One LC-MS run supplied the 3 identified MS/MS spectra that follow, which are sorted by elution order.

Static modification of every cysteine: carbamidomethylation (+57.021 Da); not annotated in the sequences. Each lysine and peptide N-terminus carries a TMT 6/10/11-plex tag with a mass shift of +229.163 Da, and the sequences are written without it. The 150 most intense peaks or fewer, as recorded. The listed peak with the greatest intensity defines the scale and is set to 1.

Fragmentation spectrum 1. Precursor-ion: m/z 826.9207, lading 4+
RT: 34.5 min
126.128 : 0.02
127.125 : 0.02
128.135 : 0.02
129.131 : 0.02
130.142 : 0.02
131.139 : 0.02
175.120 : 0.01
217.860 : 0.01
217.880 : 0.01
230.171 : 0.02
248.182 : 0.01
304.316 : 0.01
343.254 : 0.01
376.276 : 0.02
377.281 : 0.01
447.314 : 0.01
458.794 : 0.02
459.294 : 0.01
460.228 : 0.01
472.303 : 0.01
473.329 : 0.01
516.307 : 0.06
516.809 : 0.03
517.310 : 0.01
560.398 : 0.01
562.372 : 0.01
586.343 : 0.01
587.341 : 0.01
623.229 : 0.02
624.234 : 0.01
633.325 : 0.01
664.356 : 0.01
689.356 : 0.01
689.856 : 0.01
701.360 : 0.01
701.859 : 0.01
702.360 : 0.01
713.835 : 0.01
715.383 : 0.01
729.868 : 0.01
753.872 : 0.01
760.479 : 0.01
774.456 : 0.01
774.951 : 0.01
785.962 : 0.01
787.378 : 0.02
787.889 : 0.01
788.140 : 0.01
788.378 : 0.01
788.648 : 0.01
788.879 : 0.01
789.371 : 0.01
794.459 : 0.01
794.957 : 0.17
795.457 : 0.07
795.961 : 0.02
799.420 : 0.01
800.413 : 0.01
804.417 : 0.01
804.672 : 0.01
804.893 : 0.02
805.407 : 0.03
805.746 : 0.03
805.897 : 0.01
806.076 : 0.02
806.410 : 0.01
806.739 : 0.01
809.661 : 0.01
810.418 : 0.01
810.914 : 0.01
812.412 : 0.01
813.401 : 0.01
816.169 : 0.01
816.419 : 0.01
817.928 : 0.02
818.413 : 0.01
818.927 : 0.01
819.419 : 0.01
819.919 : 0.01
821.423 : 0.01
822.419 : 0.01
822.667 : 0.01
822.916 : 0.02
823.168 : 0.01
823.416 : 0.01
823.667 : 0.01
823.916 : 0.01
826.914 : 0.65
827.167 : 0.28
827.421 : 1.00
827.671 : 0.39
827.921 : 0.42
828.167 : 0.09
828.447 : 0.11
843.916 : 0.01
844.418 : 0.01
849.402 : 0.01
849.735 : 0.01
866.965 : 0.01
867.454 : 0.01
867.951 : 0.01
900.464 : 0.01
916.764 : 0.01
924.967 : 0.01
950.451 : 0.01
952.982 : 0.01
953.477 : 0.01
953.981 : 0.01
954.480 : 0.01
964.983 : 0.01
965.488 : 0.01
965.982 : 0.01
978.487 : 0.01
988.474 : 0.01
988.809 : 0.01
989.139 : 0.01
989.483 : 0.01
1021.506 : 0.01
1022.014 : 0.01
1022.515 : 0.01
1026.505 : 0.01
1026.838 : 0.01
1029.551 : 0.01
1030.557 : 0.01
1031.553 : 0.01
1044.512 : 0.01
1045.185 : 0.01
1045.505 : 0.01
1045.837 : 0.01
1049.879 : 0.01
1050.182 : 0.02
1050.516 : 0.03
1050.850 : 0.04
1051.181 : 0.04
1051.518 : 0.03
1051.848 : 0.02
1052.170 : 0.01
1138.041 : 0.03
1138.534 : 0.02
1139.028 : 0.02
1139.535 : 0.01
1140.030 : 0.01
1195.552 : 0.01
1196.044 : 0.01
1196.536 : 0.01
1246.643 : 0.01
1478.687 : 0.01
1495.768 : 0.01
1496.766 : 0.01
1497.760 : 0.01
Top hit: INKECCHGDLLECADDRAELAK
P(correct): 90%
Ion assignments:
376.28 → y(1)
447.31 → y(2)
560.40 → y(3)
760.48 → y(5)
458.79 → y(6)++
516.31 → y(7)++
689.36 → y(10)++
753.87 → y(11)++
810.42 → y(12)++
866.97 → y(13)++
952.98 → y(15)++
1021.51 → y(16)++
343.25 → b(1)
472.30 → b(4)++
1044.51 → b(13)++
1246.64 → b(6)-NH3
822.67 → precursor-NH3++++
230.17 → cleaved tag
126.13 → reporter ion
127.13 → reporter ion
128.14 → reporter ion
129.13 → reporter ion
130.14 → reporter ion
131.14 → reporter ion
377.28 → y(1) M+1
459.29 → y(6)++ M+1
516.81 → y(7)++ M+1
517.31 → y(7)++ M+2
689.86 → y(10)++ M+1
810.91 → y(12)++ M+1
953.48 → y(15)++ M+1
953.98 → y(15)++ M+2
954.48 → y(15)++ M+3
1022.01 → y(16)++ M+1
1022.52 → y(16)++ M+2

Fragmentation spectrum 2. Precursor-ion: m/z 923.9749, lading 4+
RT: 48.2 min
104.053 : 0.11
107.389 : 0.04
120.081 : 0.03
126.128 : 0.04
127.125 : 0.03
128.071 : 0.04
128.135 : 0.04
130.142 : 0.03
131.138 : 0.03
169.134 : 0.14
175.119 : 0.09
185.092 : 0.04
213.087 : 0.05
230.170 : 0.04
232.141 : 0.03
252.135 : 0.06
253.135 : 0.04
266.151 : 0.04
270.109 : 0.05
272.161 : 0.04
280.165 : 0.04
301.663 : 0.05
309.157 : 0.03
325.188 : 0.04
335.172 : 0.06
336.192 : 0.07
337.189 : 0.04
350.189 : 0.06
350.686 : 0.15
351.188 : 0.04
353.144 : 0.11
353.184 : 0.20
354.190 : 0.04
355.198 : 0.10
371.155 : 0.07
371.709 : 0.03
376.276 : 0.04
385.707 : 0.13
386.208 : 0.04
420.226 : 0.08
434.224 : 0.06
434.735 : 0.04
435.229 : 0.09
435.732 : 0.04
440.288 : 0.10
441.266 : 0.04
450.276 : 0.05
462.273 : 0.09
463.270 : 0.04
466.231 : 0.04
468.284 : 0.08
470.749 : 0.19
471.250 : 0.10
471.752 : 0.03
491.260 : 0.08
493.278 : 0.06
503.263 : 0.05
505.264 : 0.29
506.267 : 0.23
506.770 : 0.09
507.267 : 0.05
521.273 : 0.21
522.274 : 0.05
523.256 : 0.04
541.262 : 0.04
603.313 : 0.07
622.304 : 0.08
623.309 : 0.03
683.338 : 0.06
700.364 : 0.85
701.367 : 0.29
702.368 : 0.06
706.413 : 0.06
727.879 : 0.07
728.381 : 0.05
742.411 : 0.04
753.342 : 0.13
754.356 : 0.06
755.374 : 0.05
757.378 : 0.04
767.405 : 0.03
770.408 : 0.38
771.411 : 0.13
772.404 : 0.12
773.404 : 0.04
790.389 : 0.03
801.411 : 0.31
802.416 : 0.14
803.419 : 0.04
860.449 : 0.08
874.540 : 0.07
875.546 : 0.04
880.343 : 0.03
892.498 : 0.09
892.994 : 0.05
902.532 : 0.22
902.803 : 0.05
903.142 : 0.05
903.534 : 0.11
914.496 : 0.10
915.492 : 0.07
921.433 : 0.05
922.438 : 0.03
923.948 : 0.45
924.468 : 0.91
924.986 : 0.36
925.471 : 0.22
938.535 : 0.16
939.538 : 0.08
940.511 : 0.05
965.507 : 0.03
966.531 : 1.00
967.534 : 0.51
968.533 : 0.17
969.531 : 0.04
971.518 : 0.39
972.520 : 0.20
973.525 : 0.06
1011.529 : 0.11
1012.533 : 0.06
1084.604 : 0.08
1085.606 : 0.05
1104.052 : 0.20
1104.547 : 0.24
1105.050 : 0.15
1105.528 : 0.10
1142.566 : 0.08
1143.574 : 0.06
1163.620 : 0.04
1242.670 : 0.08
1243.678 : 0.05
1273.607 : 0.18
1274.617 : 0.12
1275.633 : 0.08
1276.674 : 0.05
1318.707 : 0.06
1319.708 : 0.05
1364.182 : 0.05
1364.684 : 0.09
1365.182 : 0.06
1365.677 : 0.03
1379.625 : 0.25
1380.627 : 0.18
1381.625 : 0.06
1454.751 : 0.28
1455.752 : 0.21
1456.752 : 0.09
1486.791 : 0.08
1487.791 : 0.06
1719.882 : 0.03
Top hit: GAM[Oxidation]PPAPVPPGTPAPPGPAAMMPDGTLGLTPPTTER
P(correct): 90%
Ion assignments:
175.12 → y(1)
603.31 → y(5)
700.36 → y(6)
350.69 → y(6)++
801.41 → y(7)
914.50 → y(8)
971.52 → y(9)
1084.60 → y(10)
1242.67 → y(12)
1454.75 → y(14)
727.88 → y(14)++
1104.05 → y(22)++
1364.18 → y(28)++
505.26 → b(3)
770.41 → b(6)
966.53 → b(8)
1318.71 → b(12)
1486.79 → b(14)
683.34 → y(6)-NH3
441.27 → b(3)-CH4SO
706.41 → b(6)-CH4SO
902.53 → b(8)-CH4SO
742.41 → a(6)
938.54 → a(8)
185.09 → int PD-CO
213.09 → int PD
252.14 → int PPG
266.15 → int PPA
270.11 → int PDG
272.16 → int GTL
353.18 → int PPGT
371.16 → int PDGT
420.23 → int PAPPG
462.27 → int PPAPV
491.26 → int PPGPAA
521.27 → int PPGTPA
541.26 → int PDGTLG
104.05 → immonium M
230.17 → cleaved tag
126.13 → reporter ion
127.13 → reporter ion
128.14 → reporter ion
130.14 → reporter ion
131.14 → reporter ion
351.19 → y(6)++ M+1
354.19 → int PPGT M+1
522.27 → int PPGTPA M+1
701.37 → y(6) M+1
702.37 → y(6) M+2
728.38 → y(14)++ M+1
771.41 → b(6) M+1
802.42 → y(7) M+1
803.42 → y(7) M+2
903.53 → b(8)-CH4SO M+1
915.49 → y(8) M+1
939.54 → a(8) M+1
967.53 → b(8) M+1
968.53 → b(8) M+2
969.53 → b(8) M+3
972.52 → y(9) M+1
973.53 → y(9) M+2
1085.61 → y(10) M+1
1104.55 → y(22)++ M+1
1105.05 → y(22)++ M+2
1243.68 → y(12) M+1
1319.71 → b(12) M+1
1364.68 → y(28)++ M+1
1365.18 → y(28)++ M+2
1365.68 → y(28)++ M+3
1455.75 → y(14) M+1
1456.75 → y(14) M+2
1487.79 → b(14) M+1

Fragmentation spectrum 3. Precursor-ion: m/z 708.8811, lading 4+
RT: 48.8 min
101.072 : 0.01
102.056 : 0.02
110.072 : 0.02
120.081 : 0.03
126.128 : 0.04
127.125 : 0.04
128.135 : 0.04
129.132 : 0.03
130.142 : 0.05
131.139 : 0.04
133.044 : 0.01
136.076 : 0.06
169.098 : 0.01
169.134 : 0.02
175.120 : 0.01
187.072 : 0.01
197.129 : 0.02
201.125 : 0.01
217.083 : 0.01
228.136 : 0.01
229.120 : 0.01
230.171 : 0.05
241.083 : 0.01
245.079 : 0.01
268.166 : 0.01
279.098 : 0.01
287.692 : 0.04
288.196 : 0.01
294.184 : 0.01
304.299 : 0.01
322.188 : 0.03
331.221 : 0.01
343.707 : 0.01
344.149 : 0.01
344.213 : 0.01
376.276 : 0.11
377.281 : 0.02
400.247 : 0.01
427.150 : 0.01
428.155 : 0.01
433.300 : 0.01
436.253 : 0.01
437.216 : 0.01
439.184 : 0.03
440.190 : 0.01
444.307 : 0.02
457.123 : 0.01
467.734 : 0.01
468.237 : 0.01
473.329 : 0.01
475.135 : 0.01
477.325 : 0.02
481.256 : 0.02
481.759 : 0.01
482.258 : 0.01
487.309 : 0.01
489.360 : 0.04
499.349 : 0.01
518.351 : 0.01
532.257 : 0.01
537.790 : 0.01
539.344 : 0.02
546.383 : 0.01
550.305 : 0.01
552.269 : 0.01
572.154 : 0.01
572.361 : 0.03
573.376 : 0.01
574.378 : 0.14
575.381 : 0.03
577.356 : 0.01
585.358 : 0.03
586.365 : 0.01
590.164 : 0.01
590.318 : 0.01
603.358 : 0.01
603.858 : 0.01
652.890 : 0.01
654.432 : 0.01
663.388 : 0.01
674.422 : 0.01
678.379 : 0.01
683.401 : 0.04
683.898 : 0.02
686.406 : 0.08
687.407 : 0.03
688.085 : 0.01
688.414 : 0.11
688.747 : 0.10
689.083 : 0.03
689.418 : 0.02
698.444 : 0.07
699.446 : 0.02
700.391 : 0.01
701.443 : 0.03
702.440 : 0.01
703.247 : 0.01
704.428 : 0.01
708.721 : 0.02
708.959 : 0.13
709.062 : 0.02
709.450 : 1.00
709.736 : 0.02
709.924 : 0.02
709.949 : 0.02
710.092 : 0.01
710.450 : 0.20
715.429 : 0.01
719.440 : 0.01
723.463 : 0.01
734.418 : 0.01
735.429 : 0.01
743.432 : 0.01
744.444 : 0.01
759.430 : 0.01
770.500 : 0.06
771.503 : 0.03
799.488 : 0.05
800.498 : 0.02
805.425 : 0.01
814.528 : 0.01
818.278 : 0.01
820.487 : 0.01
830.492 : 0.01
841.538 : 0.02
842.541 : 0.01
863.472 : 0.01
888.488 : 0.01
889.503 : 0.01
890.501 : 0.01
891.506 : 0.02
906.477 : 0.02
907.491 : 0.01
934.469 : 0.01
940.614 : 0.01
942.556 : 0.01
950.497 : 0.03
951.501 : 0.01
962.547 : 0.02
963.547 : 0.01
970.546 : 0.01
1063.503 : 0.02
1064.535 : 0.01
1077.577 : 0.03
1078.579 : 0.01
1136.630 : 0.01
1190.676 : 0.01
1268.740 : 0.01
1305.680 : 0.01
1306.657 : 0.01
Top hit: TIQNLYDLDEDDDIVAPVPTK
P(correct): 99%
Ion assignments:
376.28 → y(1)
477.33 → y(2)
574.38 → y(3)
287.69 → y(3)++
770.50 → y(5)
841.54 → y(6)
940.61 → y(7)
331.22 → b(1)
444.31 → b(2)
572.36 → b(3)
686.41 → b(4)
799.49 → b(5)
962.55 → b(6)
1077.58 → b(7)
1190.68 → b(8)
1305.68 → b(9)
518.35 → y(8)-H2O++
268.17 → int VAP
294.18 → int PVP
344.15 → int DLD
475.14 → int DEDD
101.07 → immonium Q
102.06 → immonium E
136.08 → immonium Y
230.17 → cleaved tag
126.13 → reporter ion
127.13 → reporter ion
128.14 → reporter ion
129.13 → reporter ion
130.14 → reporter ion
131.14 → reporter ion
288.20 → y(3)++ M+1
377.28 → y(1) M+1
575.38 → y(3) M+1
687.41 → b(4) M+1
771.50 → y(5) M+1
800.50 → b(5) M+1
842.54 → y(6) M+1
963.55 → b(6) M+1
1078.58 → b(7) M+1

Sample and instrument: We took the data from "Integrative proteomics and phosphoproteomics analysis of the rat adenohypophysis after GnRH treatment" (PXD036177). The sample was sourced from Rattus norvegicus. Cleaved with trypsin. Fragmentation by HCD; spectra measured on Q Exactive HF.